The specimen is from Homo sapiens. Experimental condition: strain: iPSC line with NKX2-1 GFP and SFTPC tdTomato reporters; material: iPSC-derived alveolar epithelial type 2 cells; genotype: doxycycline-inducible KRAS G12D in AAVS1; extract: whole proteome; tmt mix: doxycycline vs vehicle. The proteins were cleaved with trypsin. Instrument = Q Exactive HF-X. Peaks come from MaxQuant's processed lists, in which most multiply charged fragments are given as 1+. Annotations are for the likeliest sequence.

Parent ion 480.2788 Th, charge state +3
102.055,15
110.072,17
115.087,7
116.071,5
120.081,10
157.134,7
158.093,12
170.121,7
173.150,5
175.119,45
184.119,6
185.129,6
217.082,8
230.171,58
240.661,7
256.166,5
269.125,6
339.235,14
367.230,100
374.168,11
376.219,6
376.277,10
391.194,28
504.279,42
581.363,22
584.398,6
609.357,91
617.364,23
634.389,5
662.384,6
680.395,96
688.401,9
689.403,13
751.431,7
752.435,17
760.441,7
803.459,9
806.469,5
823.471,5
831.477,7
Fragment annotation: 175.119 y1 +R, 391.194 y3 +SE, 504.279 y4 +L, 617.364 y5 +L, 688.401 y6 +A, 367.230 b1 +[TMT6plex]-H, 184.119 b1 2+, 240.661 b2 2+ +L, 609.357 b3 +E, 680.395 b4 +A, 751.431 b5 +A, 376.219 b5 2+, 158.093 y1-NH3, 374.168 y3-NH3, 662.384 b4-H2O, 339.235 a1, 581.363 a3, 157.134 AL-CO internal, 185.129 AL internal, 217.082 SE internal, 256.166 AAL internal, 102.055 immonium E, 110.072 immonium H, 230.171 cleaved tag
Leading candidate: [TMT6plex]-HLEAAALLSER, probability 99%
Formula: C60[13C]4H108N17[15N]O19
Precursor mass error: +0.2 ppm
Bond coverage: 9 of 10
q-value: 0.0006
From protein: tRNA (adenine(58)-N(1))-methyltransferase non-catalytic subunit TRM6 (TRMT6, Q9UJA5)
Location: 357-367